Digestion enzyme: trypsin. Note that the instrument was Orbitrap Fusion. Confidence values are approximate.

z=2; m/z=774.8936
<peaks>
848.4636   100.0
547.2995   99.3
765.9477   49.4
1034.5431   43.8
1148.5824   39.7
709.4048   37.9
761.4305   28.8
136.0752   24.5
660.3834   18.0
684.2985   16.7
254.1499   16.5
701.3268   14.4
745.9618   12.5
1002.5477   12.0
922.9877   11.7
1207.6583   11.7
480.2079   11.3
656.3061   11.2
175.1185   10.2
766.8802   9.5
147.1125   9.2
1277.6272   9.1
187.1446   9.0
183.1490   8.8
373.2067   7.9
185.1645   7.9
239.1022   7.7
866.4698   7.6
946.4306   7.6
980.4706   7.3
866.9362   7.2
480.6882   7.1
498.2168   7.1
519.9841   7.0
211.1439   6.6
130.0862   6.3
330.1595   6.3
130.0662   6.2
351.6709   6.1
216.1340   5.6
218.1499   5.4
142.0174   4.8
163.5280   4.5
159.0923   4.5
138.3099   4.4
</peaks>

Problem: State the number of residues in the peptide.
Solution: Residue count: 14.

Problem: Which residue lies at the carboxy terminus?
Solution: Arginine (R).

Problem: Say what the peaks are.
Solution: 848.4636 (y(8)), 547.2995 (y(5)), 1034.5431 (y(9)), 1148.5824 (y(10)), 761.4305 (y(7)), 660.3834 (y(6)), 684.2985 (b(6)-17), 254.1499 (b(3)-18), 701.3268 (b(6)), 175.1185 (y(1)), 1277.6272 (y(11)), 183.1490 (LP-28 internal), 498.2168 (b(5)-17), 211.1439 (LP internal), 159.0923 (imm. W)

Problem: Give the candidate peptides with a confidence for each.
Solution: {"ASLENWSTLPGAFR": "99%"}